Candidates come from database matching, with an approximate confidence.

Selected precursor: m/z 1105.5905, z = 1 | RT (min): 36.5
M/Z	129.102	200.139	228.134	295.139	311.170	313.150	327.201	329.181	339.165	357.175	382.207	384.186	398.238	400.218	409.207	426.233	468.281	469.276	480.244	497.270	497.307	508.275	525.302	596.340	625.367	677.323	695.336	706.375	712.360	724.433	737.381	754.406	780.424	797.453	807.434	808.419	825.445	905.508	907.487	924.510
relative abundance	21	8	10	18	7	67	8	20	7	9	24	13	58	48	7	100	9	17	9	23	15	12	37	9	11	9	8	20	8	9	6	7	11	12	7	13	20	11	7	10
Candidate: AEKAPTNIVY
Probability: 0.99
Modifications: none
Elemental formula: C50H80N12O16
Theoretical neutral mass: 1104.5815 Da
Matched intensity: 75%
Bond coverage: 8 of 9
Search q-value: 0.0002
Source protein: Replication protein A 32 kDa subunit (RPA2, P15927)
Location: 83-92
Precursor neutral mass: 1104.583 Da
Order not fixed by the main ion series: A1-E2
Peak labels: 508.28 y4; 706.38 y6; 905.51 y8; 329.18 b3; 400.22 b4; 497.27 b5; 712.36 b7; 825.45 b8; 924.51 b9; 480.24 b5-NH3; 695.34 b7-NH3; 807.43 b8-H2O; 808.42 b8-NH3; 907.49 b9-NH3; 469.28 a5; 797.45 a8; 295.14 PTN-H2O internal; 313.15 PTN internal; 327.20 NIV internal; 384.19 APTN internal; 398.24 KAPT internal; 426.23 EKAP internal; 525.30 PTNIV internal

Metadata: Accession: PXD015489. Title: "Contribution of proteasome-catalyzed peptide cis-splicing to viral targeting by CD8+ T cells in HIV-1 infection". Sample organism: Homo sapiens. Conditions of this sample: strain: C8166; material: T cell line cells; treatment: HIV-1 IIIB infection; extract: HLA class I-bound peptides (W6/32 immunoprecipitation). No protease step here; the peptides were measured undigested. The peptides were measured on Orbitrap Fusion Lumos.